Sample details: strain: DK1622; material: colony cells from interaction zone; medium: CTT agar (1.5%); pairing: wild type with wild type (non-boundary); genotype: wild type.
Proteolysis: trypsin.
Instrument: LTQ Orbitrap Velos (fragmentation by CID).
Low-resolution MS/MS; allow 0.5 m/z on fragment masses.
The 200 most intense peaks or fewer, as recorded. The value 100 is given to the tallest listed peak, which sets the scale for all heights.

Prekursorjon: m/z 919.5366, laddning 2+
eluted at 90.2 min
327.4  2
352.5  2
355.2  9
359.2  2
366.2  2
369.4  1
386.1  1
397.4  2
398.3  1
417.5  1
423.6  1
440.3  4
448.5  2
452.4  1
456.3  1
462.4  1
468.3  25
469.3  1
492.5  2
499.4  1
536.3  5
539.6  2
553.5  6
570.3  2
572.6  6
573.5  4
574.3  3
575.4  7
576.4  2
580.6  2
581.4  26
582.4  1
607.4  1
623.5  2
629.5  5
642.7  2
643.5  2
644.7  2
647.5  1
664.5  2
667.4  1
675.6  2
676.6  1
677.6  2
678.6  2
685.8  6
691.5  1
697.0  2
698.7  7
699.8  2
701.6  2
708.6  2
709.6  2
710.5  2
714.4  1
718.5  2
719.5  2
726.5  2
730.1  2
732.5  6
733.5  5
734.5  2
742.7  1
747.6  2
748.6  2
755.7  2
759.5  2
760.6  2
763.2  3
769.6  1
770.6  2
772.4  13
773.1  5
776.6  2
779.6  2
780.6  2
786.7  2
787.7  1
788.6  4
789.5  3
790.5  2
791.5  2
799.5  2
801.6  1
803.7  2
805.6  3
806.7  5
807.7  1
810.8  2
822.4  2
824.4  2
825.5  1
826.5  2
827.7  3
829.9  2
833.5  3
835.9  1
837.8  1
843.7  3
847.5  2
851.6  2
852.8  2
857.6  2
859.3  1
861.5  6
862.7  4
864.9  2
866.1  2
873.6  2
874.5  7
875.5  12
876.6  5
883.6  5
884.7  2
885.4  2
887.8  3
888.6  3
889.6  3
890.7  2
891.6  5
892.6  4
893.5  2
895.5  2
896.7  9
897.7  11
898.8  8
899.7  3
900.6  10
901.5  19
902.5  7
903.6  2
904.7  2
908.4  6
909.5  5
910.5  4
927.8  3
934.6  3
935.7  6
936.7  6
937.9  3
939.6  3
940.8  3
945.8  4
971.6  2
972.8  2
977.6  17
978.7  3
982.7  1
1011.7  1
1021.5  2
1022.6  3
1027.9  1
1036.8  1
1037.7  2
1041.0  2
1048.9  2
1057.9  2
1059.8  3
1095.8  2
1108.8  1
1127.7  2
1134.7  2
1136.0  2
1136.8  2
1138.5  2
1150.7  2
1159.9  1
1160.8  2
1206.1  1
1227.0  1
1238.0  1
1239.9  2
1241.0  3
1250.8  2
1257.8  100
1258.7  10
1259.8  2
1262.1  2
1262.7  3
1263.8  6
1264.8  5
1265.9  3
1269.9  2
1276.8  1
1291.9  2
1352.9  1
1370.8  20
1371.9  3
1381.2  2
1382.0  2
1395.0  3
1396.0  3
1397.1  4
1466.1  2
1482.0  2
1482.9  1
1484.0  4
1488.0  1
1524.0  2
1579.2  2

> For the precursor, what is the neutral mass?
The value is 1837.059 Da, the product of (m/z − 1.00728) and 2.

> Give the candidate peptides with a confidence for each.
GILAIIPTNGSAEEVIIK [confident, 99%]

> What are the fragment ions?
355.2 b4+, 440.3 a5+, 468.3 b5+, 469.3 b5+ 13C, 553.5 a6+, 581.4 b6+, 582.4 b6+ 13C, 875.5 b9-H2O+, 888.6 y8+, 1037.7 b11+, 1257.8 y12+, 1258.7 y12+ 13C, 1370.8 y13+, 1371.9 y13+ 13C

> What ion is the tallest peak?
m/z 1257.8 is y12+: the last 12 residues (PTNGSAEEVIIK), charge 1+.

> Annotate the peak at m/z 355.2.
The ion b4+ gives the peak at m/z 355.2; it corresponds to the first 4 residues (GILA), charge 1+.